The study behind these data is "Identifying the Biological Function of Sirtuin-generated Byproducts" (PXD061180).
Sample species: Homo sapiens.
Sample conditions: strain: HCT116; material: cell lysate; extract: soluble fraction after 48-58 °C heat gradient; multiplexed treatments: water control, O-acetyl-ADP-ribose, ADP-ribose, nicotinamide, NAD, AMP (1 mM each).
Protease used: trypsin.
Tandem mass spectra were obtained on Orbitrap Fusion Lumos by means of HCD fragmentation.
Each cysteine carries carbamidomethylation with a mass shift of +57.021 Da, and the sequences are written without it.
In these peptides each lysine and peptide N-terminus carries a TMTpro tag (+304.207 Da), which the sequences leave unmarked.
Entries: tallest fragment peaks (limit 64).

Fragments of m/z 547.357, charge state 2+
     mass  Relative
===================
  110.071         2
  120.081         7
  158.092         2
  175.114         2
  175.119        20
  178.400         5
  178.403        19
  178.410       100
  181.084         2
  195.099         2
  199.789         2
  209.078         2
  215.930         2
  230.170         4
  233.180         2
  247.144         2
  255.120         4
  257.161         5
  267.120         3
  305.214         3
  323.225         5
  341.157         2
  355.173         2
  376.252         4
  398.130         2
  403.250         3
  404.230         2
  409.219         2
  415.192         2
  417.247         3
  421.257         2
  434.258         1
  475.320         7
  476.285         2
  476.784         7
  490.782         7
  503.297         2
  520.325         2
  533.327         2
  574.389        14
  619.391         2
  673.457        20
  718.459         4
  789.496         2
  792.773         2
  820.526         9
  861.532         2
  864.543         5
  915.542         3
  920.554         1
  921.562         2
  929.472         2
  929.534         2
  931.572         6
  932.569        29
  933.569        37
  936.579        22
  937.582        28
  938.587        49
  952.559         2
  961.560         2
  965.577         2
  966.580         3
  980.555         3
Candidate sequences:
- AVVVFVR - 0.99
Mods: only the fixed ones | Molecular formula: C46[13C]7H89N11[15N]2O11 | Intensity explained: 21% | Cleavages seen: 6 of 6 | Neutral mass: 1092.699 Da
Annotation:
* 120.081 = imm F
* 158.092 = y1-NH3
* 175.119 = y1
* 257.161 = y2-NH3
* 305.214 = tag ion
* 376.252 = b1
* 404.230 = y3-NH3
* 421.257 = y3
* 475.320 = b2
* 503.297 = y4-NH3
* 520.325 = y4
* 574.389 = b3
* 619.391 = y5
* 673.457 = b4
* 718.459 = y6
* 820.526 = b5